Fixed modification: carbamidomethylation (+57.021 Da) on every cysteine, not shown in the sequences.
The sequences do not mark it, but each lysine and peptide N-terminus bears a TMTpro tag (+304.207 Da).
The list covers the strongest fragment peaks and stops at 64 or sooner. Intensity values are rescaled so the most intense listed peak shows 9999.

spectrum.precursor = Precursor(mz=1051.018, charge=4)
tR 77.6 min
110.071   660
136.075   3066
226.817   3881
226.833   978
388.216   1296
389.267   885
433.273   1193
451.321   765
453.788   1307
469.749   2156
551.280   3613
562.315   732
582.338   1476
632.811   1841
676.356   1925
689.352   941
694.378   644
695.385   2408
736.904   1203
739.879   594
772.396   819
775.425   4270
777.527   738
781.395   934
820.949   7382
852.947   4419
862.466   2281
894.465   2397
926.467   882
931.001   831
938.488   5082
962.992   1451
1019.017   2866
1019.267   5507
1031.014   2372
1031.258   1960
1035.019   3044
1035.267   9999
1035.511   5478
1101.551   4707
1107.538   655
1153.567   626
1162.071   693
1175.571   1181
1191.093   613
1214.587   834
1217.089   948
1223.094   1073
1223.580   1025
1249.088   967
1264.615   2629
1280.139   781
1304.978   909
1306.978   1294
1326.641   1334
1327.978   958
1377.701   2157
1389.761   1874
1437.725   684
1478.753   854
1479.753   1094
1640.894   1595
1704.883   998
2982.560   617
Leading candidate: QENVYYYITTLNENYHM(+15.99)PAM(+15.99)PEGAEEGIRK
Confidence in the match: 99%
PTMs: oxidation on M17 and oxidation on M20; Elemental formula: C173[13C]14H284N42[15N]4O59S2; Monoisotopic mass: 4200.0429 Da; Matched intensity: 61%; Cleavages seen: 16 of 29; Order not fixed by the main ion series: T10-H16, P18-M20, P21-E22, G23-E25, G27-R29
Ion assignments:
451.32: y(1)+
777.53: y(4)+
389.27: y(4)++
453.79: y(5)++
582.34: y(8)++
1389.76: y(10)+
695.39: y(10)++
1704.88: y(13)+
852.95: y(13)++
926.47: y(14)++
433.27: b(1)+
562.32: b(2)+
676.36: b(3)+
775.43: b(4)+
938.49: b(5)+
1101.55: b(6)+
1264.62: b(7)+
1377.70: b(8)+
1478.75: b(9)+
1175.57: b(16)++
1249.09: b(17)++
1640.89: y(13)-CH4SO+
820.95: y(13)-CH4SO++
894.47: y(14)-CH4SO++
1035.02: p-CH4SO++++
110.07: Imm-H
136.08: Imm-Y
1035.27: p-CH4SO++++ M+1
1035.51: p-CH4SO++++ M+2
1479.75: b(9)+ M+1

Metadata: Protein digestion was performed with trypsin. Spectra were acquired on Orbitrap Fusion Lumos.